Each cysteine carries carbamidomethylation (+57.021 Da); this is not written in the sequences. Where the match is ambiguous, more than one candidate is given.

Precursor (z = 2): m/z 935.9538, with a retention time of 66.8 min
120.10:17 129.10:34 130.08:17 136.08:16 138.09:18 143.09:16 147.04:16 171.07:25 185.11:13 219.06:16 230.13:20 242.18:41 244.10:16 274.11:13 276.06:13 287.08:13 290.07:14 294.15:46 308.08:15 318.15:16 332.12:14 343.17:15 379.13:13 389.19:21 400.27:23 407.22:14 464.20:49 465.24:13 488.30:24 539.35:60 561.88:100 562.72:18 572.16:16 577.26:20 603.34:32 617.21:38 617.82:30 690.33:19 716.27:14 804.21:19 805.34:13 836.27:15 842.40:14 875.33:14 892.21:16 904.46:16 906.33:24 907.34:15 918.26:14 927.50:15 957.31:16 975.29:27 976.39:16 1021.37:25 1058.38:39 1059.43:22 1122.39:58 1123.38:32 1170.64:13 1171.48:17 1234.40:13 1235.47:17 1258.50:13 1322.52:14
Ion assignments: y1 147.04; y2 294.15; y3 407.22; y4 464.20; y5 577.26; y6 690.33; y8 906.33; y9 1021.37; y10 1122.39; y10^2 561.88; y11 1235.47; y12 1322.52; b2 171.07; b3 242.18; y1-H2O 129.10; y2-H2O 276.06; a2 143.09; b4 or y3-H2O 389.19; y4 13C 465.24; y8 13C 907.34; y10 13C 1123.38
Candidate: VAAM[+15.9949]CSITDTDLLGIM[+15.9949]K
Reliability: 99%
Modified residues: oxidation on M4 and oxidation on M16
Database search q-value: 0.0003
Source protein: Uncharacterized protein (A0A913XY70)
Residues: 253-269
Organism: Exaiptasia diaphana

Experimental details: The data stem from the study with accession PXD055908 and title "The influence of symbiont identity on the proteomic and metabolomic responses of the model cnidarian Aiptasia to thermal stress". The biological material was derived from Exaiptasia diaphana. The sample: material: host tissue fraction (symbionts removed). The enzyme used for digestion was trypsin. Mass spectrometer: Orbitrap Fusion Lumos. Fragmentation method: HCD. Fragment m/z values are accurate only to about 0.5.